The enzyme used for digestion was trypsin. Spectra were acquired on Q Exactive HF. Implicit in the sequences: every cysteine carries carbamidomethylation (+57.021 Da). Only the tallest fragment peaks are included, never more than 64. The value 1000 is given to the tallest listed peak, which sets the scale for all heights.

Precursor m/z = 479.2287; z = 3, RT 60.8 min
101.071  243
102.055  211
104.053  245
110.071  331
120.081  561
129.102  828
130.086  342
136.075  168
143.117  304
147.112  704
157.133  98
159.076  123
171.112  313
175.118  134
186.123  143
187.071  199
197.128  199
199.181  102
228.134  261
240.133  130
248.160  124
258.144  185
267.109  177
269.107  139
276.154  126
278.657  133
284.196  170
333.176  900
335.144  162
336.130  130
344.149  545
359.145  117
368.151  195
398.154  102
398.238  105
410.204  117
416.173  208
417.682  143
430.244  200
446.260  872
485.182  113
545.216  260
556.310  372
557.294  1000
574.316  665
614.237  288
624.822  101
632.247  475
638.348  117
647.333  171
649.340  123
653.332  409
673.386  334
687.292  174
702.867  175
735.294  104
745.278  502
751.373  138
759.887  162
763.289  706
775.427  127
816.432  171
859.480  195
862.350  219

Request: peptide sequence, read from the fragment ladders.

The precursor sits at m/z 479.2287 with charge 3+, so the neutral mass is 1434.664 Da.

y ladder, read from the C-terminal end, beginning with water plus a proton (19.018):
y1 147.112: +128.094 = K
y2 276.154: +129.042 = E
y3 333.176: +57.022 = G
y4 446.260: +113.084 = L/I
y5 574.316: +128.056 = Q
y6 673.386: +99.070 = V
The last y ion falls 762.29 short of MH+, which corresponds to a stretch of undetermined residues

Reading the b ions from the N-terminus, with a proton (1.007) as the start:
b 416.173: +415.166 = a stretch of undetermined residues
b 545.216: +129.043 = E
b 632.247: +87.031 = S
b 763.289: +131.042 = M
b 862.350: +99.061 = V

These steps get as far as [415.166]ESMVQLGEK, leaving the gaps open. I and L are not distinguished.

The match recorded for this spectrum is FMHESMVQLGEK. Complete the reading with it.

415.166: FMH, 415.168 by calculation
Calculated mass 1434.664 Da; observed 1434.664 Da.

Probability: 99%
Peaks accounted for: y1 +K at 147.11, y2 +E at 276.15, y3 +G at 333.18, y4 +L at 446.26, y5 +Q at 574.32, y6 +V at 673.39, b3 +FMH at 416.17, b4 +E at 545.22, b5 +S at 632.25, b6 +M at 763.29, b7 +V at 862.35, y1-H2O at 129.10, y1-NH3 at 130.09, y2-H2O at 258.14, y5-H2O at 556.31, y5-NH3 at 557.29, y5-H2O 2+ at 278.66, b5-H2O at 614.24, b6-H2O at 745.28, a6 at 735.29, int(LG-CO) at 143.12, int(GE-CO) at 159.08, int(LG) at 171.11, int(GE) at 187.07, int(VQ) at 228.13, int(HE) at 267.11, int(MH) at 269.11, int(VQLG) at 398.24, int(MHES) at 485.18, immonium Q at 101.07, immonium E at 102.06, immonium M at 104.05, immonium H at 110.07, immonium F at 120.08